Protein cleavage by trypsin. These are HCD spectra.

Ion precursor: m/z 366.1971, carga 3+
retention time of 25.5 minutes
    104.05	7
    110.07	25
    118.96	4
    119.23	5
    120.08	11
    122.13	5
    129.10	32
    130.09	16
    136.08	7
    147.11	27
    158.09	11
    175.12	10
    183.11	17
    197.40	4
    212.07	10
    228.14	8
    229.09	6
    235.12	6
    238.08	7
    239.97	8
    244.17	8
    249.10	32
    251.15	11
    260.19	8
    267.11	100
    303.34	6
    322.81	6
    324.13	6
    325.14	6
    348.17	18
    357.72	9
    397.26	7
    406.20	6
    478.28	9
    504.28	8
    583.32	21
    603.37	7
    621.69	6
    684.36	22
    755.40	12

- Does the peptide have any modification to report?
  None to report.

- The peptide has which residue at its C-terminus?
  K, that is, lysine.

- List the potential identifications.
  LNNATGEHLK (prob. 0.99)

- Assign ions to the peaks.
  110.07,imm H
129.10,y(1)-H2O
130.09,y(1)-NH3
147.11,y(1)
228.14,b(2)
260.19,y(2)
324.13,internal-GEH
397.26,y(3)
583.32,y(5)
684.36,y(6)
755.40,y(7)

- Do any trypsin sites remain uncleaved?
  None present.